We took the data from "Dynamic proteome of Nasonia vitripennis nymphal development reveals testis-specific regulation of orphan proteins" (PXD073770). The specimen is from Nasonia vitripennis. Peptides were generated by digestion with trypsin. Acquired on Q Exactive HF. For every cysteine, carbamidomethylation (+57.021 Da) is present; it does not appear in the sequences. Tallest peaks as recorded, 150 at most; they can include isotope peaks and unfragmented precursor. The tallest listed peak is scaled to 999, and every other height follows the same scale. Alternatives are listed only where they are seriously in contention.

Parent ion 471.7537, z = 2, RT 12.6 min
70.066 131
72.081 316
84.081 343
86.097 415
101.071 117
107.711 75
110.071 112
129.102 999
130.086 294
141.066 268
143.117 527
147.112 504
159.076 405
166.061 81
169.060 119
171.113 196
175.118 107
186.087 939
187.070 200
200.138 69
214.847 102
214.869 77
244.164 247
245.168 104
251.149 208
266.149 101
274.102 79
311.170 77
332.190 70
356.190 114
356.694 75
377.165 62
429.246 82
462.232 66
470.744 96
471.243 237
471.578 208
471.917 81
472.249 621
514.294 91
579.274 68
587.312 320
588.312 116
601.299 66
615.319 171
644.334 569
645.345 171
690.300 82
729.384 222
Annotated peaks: 147.112 is y1 +K; 587.312 is y5; 644.334 is y6 +G; 186.087 is b2 +AN; 356.190 is b4 +LG; 129.102 is y1-H2O; 130.086 is y1-NH3; 472.249 is y4-H2O; 169.060 is b2-NH3; 70.066 is imm(P); 84.081 is imm(K-NH3); 86.097 is imm(L/I); 101.071 is imm(Q); 588.312 is y5 13C
Plausible peptides:
* ANLGPNQTK | 98%
Formula: C39H67N13O14 | Theoretical neutral mass: 941.4930 Da | Precursor mass error: -0.2 ppm | Share of listed intensity explained: 52% | Protein match: C3H1-type domain-containing protein (100114401, A0A7M7G8D9) | Measured neutral mass: 941.493 Da